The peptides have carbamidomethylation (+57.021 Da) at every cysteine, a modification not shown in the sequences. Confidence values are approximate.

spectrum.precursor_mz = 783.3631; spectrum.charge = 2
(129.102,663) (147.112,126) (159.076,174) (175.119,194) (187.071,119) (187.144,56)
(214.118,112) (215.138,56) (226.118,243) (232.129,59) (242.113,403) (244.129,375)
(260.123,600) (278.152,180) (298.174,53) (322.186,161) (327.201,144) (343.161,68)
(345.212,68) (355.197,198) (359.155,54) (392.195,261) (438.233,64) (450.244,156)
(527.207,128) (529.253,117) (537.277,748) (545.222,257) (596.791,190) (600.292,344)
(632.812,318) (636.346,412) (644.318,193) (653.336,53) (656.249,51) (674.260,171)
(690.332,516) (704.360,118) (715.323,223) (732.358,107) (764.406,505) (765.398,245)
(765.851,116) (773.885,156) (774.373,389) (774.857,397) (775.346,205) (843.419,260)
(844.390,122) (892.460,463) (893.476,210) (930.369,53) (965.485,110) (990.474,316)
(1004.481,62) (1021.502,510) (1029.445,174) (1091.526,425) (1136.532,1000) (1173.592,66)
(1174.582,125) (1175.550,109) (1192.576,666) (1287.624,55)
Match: GEDKDEQQVSQFR (99%)
Elemental formula: C64H100N20O26
Monoisotopic mass: 1564.7118 Da
Mass error: -0.1 ppm
Share of listed intensity explained: 46%
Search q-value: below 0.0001
Source protein: Glycine N-methyltransferase (A0A7M6UCS4)
Species: Nasonia vitripennis
Order not shown by the fragments: G1-E2
Marked peaks:
a2: 159.076
y1: 175.119
b2: 187.071
int. DK: 244.129
y2: 322.186
int. DKD: 359.155
y3: 450.244
b5-H2O: 527.207
y4: 537.277
b5: 545.222
y10++: 632.812
y5: 636.346
b6-H2O: 656.249
b6: 674.260
y11++: 690.332
y6: 764.406
parent-NH3++: 774.857
y7: 892.460
b8: 930.369
y8-NH3: 1004.481
y8: 1021.502
b9: 1029.445
y9: 1136.532
Further peaks fit a co-eluting peptide: TGTITTFKDAHNMK, charge 2, m/z 782.89; its peaks: y1 147.112, b3 260.123, y2 278.152, y3 392.195, y4 529.253, y5 600.292, b9 965.485, y8 990.474, y9 1091.526, b11 1173.592, y10 1192.576, b12 1287.624

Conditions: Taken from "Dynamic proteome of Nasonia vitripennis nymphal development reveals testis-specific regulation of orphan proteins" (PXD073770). Source species: Nasonia vitripennis. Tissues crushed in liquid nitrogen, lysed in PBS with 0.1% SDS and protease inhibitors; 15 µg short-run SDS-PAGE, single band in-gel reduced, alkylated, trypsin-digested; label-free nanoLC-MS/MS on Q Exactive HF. Digest: trypsin. The instrument in this experiment was Q Exactive HF.